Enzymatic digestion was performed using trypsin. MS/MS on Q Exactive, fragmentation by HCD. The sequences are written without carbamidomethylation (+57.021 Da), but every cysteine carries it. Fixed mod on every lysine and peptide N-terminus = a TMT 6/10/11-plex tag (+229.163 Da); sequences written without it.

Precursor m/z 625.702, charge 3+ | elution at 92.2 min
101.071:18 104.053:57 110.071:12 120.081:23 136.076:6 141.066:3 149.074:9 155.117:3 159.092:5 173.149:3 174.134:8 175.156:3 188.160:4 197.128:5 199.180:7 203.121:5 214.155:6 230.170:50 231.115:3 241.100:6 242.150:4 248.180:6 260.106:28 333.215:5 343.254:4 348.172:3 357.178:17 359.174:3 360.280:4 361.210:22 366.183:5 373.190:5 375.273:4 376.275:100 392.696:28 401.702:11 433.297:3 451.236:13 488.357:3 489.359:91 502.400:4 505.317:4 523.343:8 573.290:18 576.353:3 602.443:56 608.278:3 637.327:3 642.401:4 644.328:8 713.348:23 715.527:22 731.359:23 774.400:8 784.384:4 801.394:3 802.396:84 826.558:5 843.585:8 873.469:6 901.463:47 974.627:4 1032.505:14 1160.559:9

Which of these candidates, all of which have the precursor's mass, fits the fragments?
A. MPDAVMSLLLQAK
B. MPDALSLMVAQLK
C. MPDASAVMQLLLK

The peptide is MPDASAVMQLLLK (C). Number of matched b and y ions: 4 for A, 5 for B and 14 for C.

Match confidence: 99%
Labelled peaks: 101.07 = Imm-Q; 104.05 = Imm-M; 203.12 = int. VM-28; 214.16 = int. QL-28; 230.17 = whole tag; 231.12 = int. VM; 242.15 = int. QL; 260.11 = int. MQ; 333.22 = a1; 359.17 = int. VMQ; 361.21 = b1; 373.19 = int. MQL; 376.28 = y1; 489.36 = y2; 573.29 = b3; 602.44 = y3; 644.33 = b4; 713.35 = b5-18; 715.53 = y4; 731.36 = b5; 774.40 = a6; 784.38 = b6-18; 802.40 = b6; 826.56 = y5-17; 843.59 = y5; 873.47 = a7; 901.46 = b7; 974.63 = y6; 1032.51 = b8; 1160.56 = b9